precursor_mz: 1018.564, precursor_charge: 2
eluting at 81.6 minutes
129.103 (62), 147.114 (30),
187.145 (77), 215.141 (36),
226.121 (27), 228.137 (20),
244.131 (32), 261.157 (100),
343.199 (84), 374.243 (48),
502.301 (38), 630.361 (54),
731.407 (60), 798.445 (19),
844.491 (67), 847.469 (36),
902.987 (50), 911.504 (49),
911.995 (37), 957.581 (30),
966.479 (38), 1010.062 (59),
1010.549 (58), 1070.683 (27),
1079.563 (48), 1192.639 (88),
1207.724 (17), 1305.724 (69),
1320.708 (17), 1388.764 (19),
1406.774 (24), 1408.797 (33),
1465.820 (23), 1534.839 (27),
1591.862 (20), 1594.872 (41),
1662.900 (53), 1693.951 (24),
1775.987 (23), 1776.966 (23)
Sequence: TIQVE(+57.02)NSHLILTGAGALNK
Confidence: moderate, 70%
Other possibilities: anything else (very low, 30%)
Fragment annotation:
- 129.103: y1-H2O
- 147.114: y1
- 187.145: a2
- 215.141: b2
- 228.137: int(QV)
- 244.131: y2-NH3
- 261.157: y2
- 343.199: b3
- 374.243: y3
- 502.301: y5
- 630.361: y7
- 731.407: y8
- 844.491: y9
- 847.469: y16^2
- 902.987: y17-NH3^2
- 911.504: y17^2
- 957.581: y10
- 966.479: b8
- 1010.062: prec-NH3^2
- 1070.683: y11
- 1079.563: b9
- 1192.639: b10
- 1207.724: y12
- 1305.724: b11
- 1388.764: b12-H2O
- 1406.774: b12
- 1408.797: y14
- 1534.839: b14
- 1591.862: b15
- 1594.872: y15
- 1662.900: b16
- 1693.951: y16
- 1775.987: b17

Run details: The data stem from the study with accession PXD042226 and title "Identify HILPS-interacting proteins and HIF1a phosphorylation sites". The sample material stems from Homo sapiens. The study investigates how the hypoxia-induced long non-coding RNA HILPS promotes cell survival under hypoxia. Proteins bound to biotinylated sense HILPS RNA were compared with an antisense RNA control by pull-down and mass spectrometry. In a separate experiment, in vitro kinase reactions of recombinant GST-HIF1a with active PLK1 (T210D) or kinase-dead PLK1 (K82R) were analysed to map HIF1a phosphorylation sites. Experimental condition: material: RNA pull-down eluate; treatment: bait: biotinylated sense HILPS RNA. Proteins were subjected to digestion with trypsin. These are HCD spectra acquired on Q Exactive.